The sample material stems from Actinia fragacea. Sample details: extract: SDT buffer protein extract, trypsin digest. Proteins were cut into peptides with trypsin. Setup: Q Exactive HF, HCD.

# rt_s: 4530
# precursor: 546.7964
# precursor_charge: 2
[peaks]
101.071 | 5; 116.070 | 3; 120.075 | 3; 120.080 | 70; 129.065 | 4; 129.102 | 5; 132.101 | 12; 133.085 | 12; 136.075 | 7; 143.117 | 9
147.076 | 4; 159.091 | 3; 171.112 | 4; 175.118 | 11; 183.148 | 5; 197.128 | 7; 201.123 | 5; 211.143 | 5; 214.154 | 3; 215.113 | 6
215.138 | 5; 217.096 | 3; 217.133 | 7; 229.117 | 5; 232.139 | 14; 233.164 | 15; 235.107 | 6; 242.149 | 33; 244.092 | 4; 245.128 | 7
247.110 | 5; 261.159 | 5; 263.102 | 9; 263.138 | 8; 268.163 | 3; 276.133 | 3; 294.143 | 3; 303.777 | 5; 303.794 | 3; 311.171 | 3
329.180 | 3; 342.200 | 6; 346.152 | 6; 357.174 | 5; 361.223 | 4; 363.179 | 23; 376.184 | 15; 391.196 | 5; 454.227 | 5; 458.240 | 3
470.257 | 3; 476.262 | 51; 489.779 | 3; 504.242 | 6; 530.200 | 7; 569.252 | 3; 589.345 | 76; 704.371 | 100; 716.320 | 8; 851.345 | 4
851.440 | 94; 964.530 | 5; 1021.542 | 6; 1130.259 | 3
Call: AGLFDILMGR
Reliability: confident, 99%
Elemental formula: C49H81N13O13S; Calculated mass: 1091.5798 Da; Mass error: -1.4 ppm; Precursor neutral mass: 1091.578 Da; Termini: one end was not made by the enzyme; Stretches of unproven order: none
Fragment assignments: 101.071 is a2, 120.080 is imm(F), 129.065 is b2, 143.117 is GL-CO internal, 171.112 is GL internal, 175.118 is y1, 201.123 is DI-CO internal, 214.154 is a3, 215.113 is y2-NH3, 217.133 is LM-CO internal, 229.117 is DI internal, 232.139 is y2, 233.164 is LF-CO internal, 235.107 is FD-CO internal, 242.149 is b3, 245.128 is LM internal, 261.159 is LF internal, 263.102 is FD internal, 342.200 is DIL internal, 346.152 is y3-NH3, 363.179 is y3, 376.184 is LFD internal, 476.262 is y4, 504.242 is b5, 589.345 is y5, 704.371 is y6, 851.440 is y7, 964.530 is y8, 1021.542 is y9